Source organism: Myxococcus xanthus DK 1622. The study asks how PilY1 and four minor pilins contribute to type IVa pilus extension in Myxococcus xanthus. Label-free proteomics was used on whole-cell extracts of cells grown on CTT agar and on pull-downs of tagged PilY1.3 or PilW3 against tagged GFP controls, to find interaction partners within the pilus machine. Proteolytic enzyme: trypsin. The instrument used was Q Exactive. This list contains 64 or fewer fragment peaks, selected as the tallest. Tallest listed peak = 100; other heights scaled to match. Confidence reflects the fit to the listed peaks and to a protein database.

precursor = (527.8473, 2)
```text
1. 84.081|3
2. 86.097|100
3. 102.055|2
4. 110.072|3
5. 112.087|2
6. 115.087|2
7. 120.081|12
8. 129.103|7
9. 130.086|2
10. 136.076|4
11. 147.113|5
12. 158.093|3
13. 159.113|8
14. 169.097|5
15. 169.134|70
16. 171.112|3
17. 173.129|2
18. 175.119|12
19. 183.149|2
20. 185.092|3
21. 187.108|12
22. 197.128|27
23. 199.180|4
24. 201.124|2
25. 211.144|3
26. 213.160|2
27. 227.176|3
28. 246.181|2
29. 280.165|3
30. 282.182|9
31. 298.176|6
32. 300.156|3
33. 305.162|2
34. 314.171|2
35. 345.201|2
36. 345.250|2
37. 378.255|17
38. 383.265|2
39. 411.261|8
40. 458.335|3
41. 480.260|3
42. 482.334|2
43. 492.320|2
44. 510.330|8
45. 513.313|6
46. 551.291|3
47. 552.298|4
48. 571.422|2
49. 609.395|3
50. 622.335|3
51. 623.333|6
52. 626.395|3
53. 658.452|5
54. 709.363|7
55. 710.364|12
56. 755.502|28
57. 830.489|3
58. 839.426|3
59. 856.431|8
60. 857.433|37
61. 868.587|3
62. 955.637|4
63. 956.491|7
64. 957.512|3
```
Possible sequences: {"VSLPSLLVVK": "99%"}
Modified residues: none; Elemental formula: C50H91N11O13; Theoretical neutral mass: 1053.6798 Da; Precursor mass error: +0.3 ppm; Cleavages seen: 8 of 9; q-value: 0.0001; Residues whose order the peaks leave open: V1-S2
Marked peaks:
mz,ion
84.081,imm K-NH3
86.097,imm L/I
129.103,y1-H2O
130.086,y1-NH3
147.113,y1
159.113,a2
169.097,b2-H2O
187.108,b2
246.181,y2
280.165,internal SLP-H2O
282.182,b3-H2O
298.176,internal SLP
345.250,y3
378.255,y7++
411.261,internal LPSL
458.335,y4
510.330,internal PSLLV
571.422,y5
609.395,internal PSLLVV
658.452,y6
755.502,y7
868.587,y8